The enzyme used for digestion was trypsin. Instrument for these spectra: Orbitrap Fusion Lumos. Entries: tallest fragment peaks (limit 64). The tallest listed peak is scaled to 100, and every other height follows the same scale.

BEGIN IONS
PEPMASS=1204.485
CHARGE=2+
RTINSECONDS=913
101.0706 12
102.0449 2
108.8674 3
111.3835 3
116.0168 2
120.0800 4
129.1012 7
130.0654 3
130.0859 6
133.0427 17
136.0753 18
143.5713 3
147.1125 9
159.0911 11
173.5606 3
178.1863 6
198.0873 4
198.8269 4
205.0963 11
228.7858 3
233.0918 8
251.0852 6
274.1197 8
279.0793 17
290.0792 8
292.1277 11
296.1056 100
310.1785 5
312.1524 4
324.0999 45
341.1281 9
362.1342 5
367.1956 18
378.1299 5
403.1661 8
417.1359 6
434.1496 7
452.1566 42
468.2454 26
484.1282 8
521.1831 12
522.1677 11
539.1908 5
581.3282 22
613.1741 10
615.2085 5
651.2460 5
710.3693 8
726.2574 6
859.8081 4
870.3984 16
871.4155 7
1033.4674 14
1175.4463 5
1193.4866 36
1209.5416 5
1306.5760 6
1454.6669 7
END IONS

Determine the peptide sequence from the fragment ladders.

For the precursor at m/z 1204.485 in charge state 2+, the neutral mass is 2406.955 Da.

y series, read from the C-terminus, beginning at water plus a proton (19.018):
y1 147.1125: +128.0947 = K
y2 310.1785: +163.0660 = Y
y3 367.1956: +57.0171 = G
y4 468.2454: +101.0498 = T
y5 581.3282: +113.0828 = L/I
y6 710.3693: +129.0411 = E
y7 870.3984: +160.0291 = C(+57.02)
y8 1033.4674: +163.0690 = Y
y9 1193.4866: +160.0192 = C(+57.02)
y10 1306.5760: +113.0894 = L/I
Delta mass, final y ion to intact peptide (MH+): 1101.39 = an open gap

b series, N-terminal end first, starting from the mass of a proton (1.007):
b2 324.0999: +323.0926 = a gap consistent with C(+57.02) + Y
b3 452.1566: +128.0567 = Q
b4 539.1908: +87.0342 = S

From b 539.1908, y 1306.5760 and the neutral mass: 563.20 = an open gap

Sequence with mass gaps: [323.0926]QS[563.20]LC[Carbamidomethyl]YC[Carbamidomethyl]ELTGYK. L = Leu or Ile.

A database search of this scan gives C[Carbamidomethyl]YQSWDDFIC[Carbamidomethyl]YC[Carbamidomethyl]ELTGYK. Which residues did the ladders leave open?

323.0926 = C[Carbamidomethyl]Y (calculated 323.094)
563.20 = WDDF (calculated 563.202)
Its calculated mass is 2406.960 Da, and the precursor gives 2406.955.

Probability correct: 0.99
Labelled peaks:
ion	m/z
imm Q	101.0706
imm F	120.0800
y1-H2O+	129.1012
y1-NH3+	130.0859
a1+	133.0427
imm Y	136.0753
y1+	147.1125
imm W	159.0911
int. SW	274.1197
int. C[Carbamidomethyl]E	290.0792
int. YQ	292.1277
a2+	296.1056
y2+	310.1785
b2+	324.0999
y3+	367.1956
int. DDF	378.1299
int. C[Carbamidomethyl]EL	403.1661
int. WDD	417.1359
b3-H2O+	434.1496
b3+	452.1566
y4+	468.2454
int. C[Carbamidomethyl]YC[Carbamidomethyl]	484.1282
b4-H2O+	521.1831
b4-NH3+	522.1677
b4+	539.1908
y5+	581.3282
int. C[Carbamidomethyl]YC[Carbamidomethyl]E	613.1741
y6+	710.3693
y7+	870.3984
y8+	1033.4674
y9+	1193.4866
y10+	1306.5760